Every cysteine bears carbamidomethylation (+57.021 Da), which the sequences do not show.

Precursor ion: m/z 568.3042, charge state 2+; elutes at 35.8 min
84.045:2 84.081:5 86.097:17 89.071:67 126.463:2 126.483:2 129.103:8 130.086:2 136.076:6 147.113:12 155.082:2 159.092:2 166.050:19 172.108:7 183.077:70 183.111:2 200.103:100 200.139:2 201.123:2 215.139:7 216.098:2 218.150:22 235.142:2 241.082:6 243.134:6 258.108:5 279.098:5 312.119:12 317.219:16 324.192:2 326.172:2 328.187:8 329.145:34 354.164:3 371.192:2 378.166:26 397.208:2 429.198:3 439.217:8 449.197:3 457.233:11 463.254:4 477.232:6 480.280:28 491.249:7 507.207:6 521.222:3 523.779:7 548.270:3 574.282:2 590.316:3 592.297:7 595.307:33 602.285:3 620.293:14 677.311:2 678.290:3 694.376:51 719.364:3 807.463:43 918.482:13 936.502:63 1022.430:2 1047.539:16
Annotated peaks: 147.113 y1 +K, 218.150 y2 +A, 317.219 y3 +V, 480.280 y4 +Y, 595.307 y5 +D, 694.376 y6 +V, 807.463 y7 +I, 936.502 y8 +E, 200.103 b2 +AQ, 329.145 b3 +E, 129.103 y1-H2O, 130.086 y1-NH3, 200.139 y2-H2O, 201.123 y2-NH3, 463.254 y4-NH3, 1047.539 y9-NH3, 523.779 y9-H2O(2+), 183.077 b2-NH3, 312.119 b3-NH3, 172.108 a2, 215.139 int. EI-CO, 243.134 int. EI, 258.108 int. QE, 279.098 int. DY, 328.187 int. IVD, 371.192 int. QEI, 378.166 int. VDY, 457.233 int. EIVD, 477.232 int. VDYV, 491.249 int. IVDY, 84.045 E-H2O immonium, 84.081 K-NH3 immonium, 86.097 L/I immonium, 136.076 Y immonium
Hits:
#1 AQEIVDYVAK, confident, 99%
Precursor error: +1.5 ppm; Explained intensity: 77%; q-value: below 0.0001; Protein match: Phenylacetyl-CoA ligase (SMACR_04571, A0A8S9A748); Position in protein: 500-509; Observed mass: 1134.594 Da; Order not fixed by the main ion series: A1-Q2

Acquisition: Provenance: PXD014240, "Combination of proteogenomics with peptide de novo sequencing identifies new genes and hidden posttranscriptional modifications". Organism: Sordaria macrospora. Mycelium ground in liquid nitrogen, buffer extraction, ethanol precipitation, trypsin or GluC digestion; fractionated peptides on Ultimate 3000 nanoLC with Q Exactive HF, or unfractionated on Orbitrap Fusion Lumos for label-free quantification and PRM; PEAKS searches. The sample: strain: R19027 (wild type); genotype: wild type; genome: PRJNA391581; material: mycelium; time: 7 days; medium: BMM liquid medium; method: trypsin digestion, pH 8. The protease here was trypsin.